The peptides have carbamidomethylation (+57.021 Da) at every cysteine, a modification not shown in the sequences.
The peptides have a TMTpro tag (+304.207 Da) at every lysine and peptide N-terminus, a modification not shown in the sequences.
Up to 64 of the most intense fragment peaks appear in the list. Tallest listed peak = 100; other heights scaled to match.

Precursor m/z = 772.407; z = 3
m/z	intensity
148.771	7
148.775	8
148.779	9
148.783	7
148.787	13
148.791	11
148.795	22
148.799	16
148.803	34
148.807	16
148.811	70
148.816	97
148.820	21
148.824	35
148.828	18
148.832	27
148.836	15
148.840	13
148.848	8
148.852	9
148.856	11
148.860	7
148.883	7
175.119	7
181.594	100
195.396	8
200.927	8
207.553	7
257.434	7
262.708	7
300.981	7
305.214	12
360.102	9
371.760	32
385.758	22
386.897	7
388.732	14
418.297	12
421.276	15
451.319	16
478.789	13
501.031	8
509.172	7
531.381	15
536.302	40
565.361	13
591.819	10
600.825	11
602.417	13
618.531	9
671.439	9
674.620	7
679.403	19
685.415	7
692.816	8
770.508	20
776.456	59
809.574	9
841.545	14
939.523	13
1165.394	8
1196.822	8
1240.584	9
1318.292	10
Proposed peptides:
1) LIAS(ph)VADDEAAVPNNK (confidence 99%)
Chemical formula: C85[13C]14H166N21[15N]4O35P | Bonds covered: 8 of 15 | Protein's organism: Mus musculus | Measured neutral mass: 2314.199 Da | Order not shown by the fragments: S4-A6, D7-V12
Identified fragments: 776.456 [y4] | 770.508 [b5-H3PO4] | 679.403 [y3] | 451.319 [y1] | 531.381 [b2] | 841.545 [b6-H3PO4] | 388.732 [y4 2+] | 565.361 [y2] | 602.417 [b3] | 939.523 [b6] | 305.214 [cleaved tag] | 418.297 [b1] | 671.439 [b4-H3PO4]

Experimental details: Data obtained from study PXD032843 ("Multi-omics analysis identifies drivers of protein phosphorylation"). This sample is of Mus musculus origin. Proteolysis: trypsin. Peptide fragmentation: HCD.